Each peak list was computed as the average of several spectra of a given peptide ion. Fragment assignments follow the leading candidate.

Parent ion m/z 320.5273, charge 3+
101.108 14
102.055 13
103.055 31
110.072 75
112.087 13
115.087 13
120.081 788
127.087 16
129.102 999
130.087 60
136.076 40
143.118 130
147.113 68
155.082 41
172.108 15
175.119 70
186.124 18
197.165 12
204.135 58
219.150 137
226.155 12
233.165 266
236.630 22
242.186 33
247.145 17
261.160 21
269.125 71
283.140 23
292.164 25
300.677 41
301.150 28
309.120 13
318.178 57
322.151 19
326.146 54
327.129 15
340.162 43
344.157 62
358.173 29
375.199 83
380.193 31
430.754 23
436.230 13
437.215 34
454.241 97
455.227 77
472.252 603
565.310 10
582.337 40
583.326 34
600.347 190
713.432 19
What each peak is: 147.11 [y1 +K] | 204.14 [y2 +G] | 318.18 [y3 +N] | 375.20 [y4 +G] | 472.25 [y5 +P] | 236.63 [y5^2] | 600.35 [y6 +K] | 300.68 [y6^2] | 713.43 [y7 +I] | 430.75 [y8^2 +F] | 247.15 [b2 +VF] | 129.10 [y1-H2O] | 130.09 [y1-NH3] | 186.12 [y2-H2O] | 301.15 [y3-NH3] | 358.17 [y4-NH3] | 455.23 [y5-NH3] | 583.33 [y6-NH3] | 292.16 [y6-NH3^2] | 219.15 [a2] | 127.09 [int PG-CO] | 155.08 [int PG] | 226.16 [int KP] | 233.17 [int FI-CO] | 242.19 [int IK] | 261.16 [int FI] | 269.13 [int PGN] | 326.15 [int PGNG] | 101.11 [immonium K] | 120.08 [immonium F]
Best candidate: VFIKPGNGK (99%)
Chemical formula: C45H74N12O11
Theoretical neutral mass: 958.5600 Da
Backbone bonds with an ion: 8 of 8
Organism: Escherichia coli
Order not shown by the fragments: none

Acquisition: The sample material stems from Escherichia coli. Method used for fragmentation: HCD.